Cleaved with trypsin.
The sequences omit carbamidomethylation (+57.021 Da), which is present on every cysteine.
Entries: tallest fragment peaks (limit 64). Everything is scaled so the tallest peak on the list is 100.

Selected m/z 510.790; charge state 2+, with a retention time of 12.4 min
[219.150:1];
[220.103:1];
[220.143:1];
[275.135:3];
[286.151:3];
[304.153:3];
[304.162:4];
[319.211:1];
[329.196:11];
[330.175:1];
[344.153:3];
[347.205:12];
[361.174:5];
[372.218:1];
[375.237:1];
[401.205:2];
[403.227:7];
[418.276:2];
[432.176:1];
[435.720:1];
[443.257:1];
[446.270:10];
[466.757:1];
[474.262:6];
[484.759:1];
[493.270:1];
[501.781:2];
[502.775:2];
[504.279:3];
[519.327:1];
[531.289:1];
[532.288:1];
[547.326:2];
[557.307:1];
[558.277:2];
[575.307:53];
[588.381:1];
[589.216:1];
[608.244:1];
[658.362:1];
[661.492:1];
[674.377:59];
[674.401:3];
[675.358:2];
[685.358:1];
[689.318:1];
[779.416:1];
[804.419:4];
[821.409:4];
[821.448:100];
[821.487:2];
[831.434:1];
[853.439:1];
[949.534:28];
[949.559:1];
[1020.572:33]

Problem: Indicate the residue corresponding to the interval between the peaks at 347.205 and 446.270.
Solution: Taking the difference yields 99.065, in agreement with valine (V), residue mass 99.068.

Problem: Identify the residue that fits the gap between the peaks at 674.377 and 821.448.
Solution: The gap equals 147.071 and corresponds to phenylalanine (F), which has a residue mass of 147.068.

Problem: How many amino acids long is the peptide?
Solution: 9 amino acid residues.

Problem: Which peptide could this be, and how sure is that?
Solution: AKFVTIGER, confident

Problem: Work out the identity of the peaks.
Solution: 304.162 -> y2; 361.174 -> y3; 474.262 -> y4; 575.307 -> y5; 674.377 -> y6; 821.448 -> y7; 949.559 -> y8; 347.205 -> b3; 446.270 -> b4; 547.326 -> b5; 286.151 -> y2-H2O; 344.153 -> y3-NH3; 557.307 -> y5-H2O; 558.277 -> y5-NH3; 804.419 -> y7-NH3; 466.757 -> y8-NH3^2+; 329.196 -> b3-H2O; 330.175 -> b3-NH3; 319.211 -> a3; 418.276 -> a4; 519.327 -> a5; 501.781 -> precursor-H2O^2+; 1020.572 -> precursor; 375.237 -> int. KFV

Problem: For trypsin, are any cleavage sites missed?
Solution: Count: 1. Location: after K2.

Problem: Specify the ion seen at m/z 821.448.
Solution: The identity of the m/z 821.448 peak is y7: the last 7 residues (FVTIGER), charge 1+.